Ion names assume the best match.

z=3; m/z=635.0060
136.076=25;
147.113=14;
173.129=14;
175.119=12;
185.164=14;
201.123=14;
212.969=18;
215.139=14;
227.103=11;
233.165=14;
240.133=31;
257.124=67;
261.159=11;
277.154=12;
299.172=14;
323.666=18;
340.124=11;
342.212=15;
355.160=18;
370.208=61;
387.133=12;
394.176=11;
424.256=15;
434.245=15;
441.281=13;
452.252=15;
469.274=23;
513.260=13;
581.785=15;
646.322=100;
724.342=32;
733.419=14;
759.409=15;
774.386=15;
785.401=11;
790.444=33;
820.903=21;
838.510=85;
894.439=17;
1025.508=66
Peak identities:
y1 +K	147.113
y3 +C(+71.04)L	434.245
y5 +PD	646.322
y5 2+	323.666
y6 +L	759.409
b7	733.419
b8 +G	790.444
PEQ internal	355.160
PDC(+71.04) internal	387.133
immonium Y	136.076
Leading candidate: ATVKGYLGPEQLPDC(+71.04)LK (confidence 90%)
Mods: propionamide on C15; Elemental formula: C85H139N21O26S; Matched intensity: 28%; Cleavages seen: 6 of 16; Protein match: Malate dehydrogenase, mitochondrial (MDH2, Q32LG3); Position in protein: 75-91; Protein's organism: Bos taurus; Order not shown by the fragments: A1-L7, P9-Q11, P13-D14, C15-L16

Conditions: Sample origin: Bos taurus. The sample: strain: German Holstein; material: kidney cortex and medulla; medium: total mixed ration, 15% crude protein. The proteins underwent trypsin digestion. For these measurements the instrument was Q Exactive HF.